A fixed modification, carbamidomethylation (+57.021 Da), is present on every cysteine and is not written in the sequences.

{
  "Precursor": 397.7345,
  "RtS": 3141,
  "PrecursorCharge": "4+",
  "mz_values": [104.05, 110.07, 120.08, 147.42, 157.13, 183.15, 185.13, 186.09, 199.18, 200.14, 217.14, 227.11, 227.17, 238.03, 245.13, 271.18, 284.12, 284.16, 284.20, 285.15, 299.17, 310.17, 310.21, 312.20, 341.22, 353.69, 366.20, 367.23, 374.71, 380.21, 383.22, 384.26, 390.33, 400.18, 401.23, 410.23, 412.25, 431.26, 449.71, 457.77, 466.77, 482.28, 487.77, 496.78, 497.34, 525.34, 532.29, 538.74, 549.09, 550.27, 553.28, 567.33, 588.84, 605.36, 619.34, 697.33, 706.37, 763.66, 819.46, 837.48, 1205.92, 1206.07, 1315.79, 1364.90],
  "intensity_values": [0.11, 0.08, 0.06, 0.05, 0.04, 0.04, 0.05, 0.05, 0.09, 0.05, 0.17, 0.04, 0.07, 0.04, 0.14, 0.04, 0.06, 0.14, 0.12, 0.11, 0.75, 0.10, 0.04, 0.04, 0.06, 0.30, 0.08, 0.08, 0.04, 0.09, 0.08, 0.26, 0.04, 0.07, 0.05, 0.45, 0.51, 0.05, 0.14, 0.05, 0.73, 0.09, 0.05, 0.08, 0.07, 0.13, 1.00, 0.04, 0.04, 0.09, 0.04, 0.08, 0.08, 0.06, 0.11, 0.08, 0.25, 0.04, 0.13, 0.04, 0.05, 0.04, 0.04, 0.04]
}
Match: LANLLMLLSHVRHA
Confidence: confident
Modifications: none
Chemical formula: C71H122N22O17S
Error: +0.6 ppm
Cleavages seen: 11 of 13
Neutral mass: 1586.909 Da
Explained peaks: 104.05 (M immonium) | 110.07 (H immonium) | 157.13 (a(2)) | 185.13 (b(2)) | 186.09 (int(AN)) | 199.18 (int(LL-CO)) | 217.14 (int(LM-CO)) | 227.11 (y(2)) | 227.17 (int(LL)) | 245.13 (int(LM)) | 271.18 (a(3)) | 299.17 (b(3)) | 310.17 (y(5)²⁺) | 341.22 (int(NLL)) | 353.69 (y(6)²⁺) | 383.22 (y(3)) | 384.26 (a(4)) | 401.23 (y(7)-H2O²⁺) | 410.23 (y(7)²⁺) | 412.25 (b(4)) | 457.77 (y(8)-H2O²⁺) | 466.77 (y(8)²⁺) | 482.28 (y(4)) | 497.34 (a(5)) | 525.34 (b(5)) | 532.29 (y(9)²⁺) | 588.84 (y(10)²⁺) | 619.34 (y(5)) | 706.37 (y(6)) | 819.46 (y(7))

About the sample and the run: Fragmentation was carried out by HCD. Material: synthetic peptides.